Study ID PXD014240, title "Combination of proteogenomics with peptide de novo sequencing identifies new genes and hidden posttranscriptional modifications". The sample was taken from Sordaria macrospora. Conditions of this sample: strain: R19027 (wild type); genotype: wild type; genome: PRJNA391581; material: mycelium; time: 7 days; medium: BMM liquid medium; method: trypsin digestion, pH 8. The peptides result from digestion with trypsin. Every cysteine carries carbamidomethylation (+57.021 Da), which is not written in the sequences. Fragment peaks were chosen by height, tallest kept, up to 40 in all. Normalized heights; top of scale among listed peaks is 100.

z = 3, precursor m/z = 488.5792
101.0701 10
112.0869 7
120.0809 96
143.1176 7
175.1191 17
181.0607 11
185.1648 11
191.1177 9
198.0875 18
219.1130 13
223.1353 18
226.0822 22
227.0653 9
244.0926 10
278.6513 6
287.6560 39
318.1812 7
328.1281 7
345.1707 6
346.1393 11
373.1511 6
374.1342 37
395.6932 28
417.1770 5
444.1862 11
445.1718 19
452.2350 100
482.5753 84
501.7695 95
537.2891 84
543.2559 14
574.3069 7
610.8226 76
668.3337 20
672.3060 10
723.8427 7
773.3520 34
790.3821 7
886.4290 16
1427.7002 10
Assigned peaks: 175.1191 (y1), 223.1353 (y3++), 574.3069 (y4), 287.6560 (y4++), 345.1707 (y5++), 790.3821 (y6), 395.6932 (y6++), 452.2350 (y7++), 501.7695 (y8++), 537.2891 (y9++), 610.8226 (y10++), 668.3337 (y11++), 244.0926 (b2), 278.6513 (y4-H2O++), 672.3060 (y5-NH3), 773.3520 (y6-NH3), 226.0822 (b2-H2O), 227.0653 (b2-NH3), 373.1511 (b3-H2O), 374.1342 (b3-NH3), 444.1862 (b4-H2O), 445.1718 (b4-NH3), 543.2559 (b5-H2O), 101.0701 (a1), 482.5753 (p-H2O+++), 191.1177 (FA-CO internal), 219.1130 (FA internal), 318.1812 (FAV internal), 112.0869 (immonium R-NH3), 120.0809 (immonium F)
ID: QDFAVITDENRR
Certainty: secure, 99%
Chemical formula: C61H98N20O22 | Calculated mass: 1462.7165 Da | Backbone bonds with an ion: 10 of 11 | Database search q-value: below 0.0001 | Protein match: Cystathionine beta-synthase (SMACR_05178, A0A8S8ZNP7) | Observed mass: 1462.716 Da | Stretches of unproven order: N10-R11